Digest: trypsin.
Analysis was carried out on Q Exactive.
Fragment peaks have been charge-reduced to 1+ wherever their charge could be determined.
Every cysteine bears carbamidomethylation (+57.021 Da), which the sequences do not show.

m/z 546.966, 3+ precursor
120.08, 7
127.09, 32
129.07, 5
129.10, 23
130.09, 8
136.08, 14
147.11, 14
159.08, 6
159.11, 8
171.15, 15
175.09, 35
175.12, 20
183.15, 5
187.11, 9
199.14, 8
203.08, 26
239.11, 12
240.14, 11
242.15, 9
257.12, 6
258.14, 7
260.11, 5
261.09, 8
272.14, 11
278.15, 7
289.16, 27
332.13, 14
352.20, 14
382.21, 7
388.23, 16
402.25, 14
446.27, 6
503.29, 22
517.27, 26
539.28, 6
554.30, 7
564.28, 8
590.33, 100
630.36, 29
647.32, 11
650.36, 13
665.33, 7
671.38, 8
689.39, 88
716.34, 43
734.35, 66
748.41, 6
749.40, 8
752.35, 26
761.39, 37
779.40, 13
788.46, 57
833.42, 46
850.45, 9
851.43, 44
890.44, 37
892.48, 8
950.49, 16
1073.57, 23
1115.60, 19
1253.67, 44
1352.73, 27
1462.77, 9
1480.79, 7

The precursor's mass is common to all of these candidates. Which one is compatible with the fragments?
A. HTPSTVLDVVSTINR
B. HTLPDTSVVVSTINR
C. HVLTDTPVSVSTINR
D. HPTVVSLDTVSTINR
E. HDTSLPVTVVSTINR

B
How many b and y ions does each candidate match? 10 for A, 14 for B, 8 for C, 7 for D and 9 for E.

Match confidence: near certain
Ions assigned:
m/z 590.33: y5
m/z 689.39: y6
m/z 734.35: b7-H2O
m/z 788.46: y7
m/z 833.42: b8-H2O
m/z 851.43: b8
m/z 289.16: y2
m/z 752.35: b7
m/z 503.29: y4
m/z 175.12: y1
m/z 950.49: b9
m/z 171.15: internal-VV-CO
m/z 402.25: y3
m/z 352.20: b3
m/z 239.11: b2
m/z 647.32: b6-H2O
m/z 272.14: y2-NH3
m/z 187.11: internal-SV
m/z 159.11: internal-SV-CO
m/z 564.28: b5
m/z 199.14: internal-VV
m/z 671.38: y6-H2O
m/z 665.33: b6